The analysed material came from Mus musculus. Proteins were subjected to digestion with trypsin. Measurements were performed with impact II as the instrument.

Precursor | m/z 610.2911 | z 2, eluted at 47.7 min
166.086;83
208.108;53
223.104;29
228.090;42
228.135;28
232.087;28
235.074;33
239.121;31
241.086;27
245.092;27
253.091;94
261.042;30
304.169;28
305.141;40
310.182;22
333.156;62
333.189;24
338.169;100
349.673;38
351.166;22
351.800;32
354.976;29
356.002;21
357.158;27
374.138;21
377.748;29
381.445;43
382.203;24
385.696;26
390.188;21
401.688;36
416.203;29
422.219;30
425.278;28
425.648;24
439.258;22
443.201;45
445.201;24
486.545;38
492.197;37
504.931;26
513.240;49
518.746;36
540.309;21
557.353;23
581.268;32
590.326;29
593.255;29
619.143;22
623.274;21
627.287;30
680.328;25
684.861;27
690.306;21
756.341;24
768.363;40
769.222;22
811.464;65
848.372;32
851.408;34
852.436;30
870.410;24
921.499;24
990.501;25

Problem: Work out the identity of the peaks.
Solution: 166.086 -> y_1 | 223.104 -> y_2 | 351.166 -> y_3 | 513.240 -> b_4 | 768.363 -> b_7 | 333.156 -> y_3-H2O | 593.255 -> y_6-NH3 | 690.306 -> y_7-NH3 | 851.408 -> b_8-H2O | 518.746 -> b_10-H2O++

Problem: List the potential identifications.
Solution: FLHDPSATQGF (prob. 0.99)

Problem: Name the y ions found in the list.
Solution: y1, y2 and y3.

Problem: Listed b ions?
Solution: b4 and b7.

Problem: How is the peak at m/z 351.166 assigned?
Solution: The signal at m/z 351.166 is annotated y_3: the last 3 residues (QGF), charge 1+.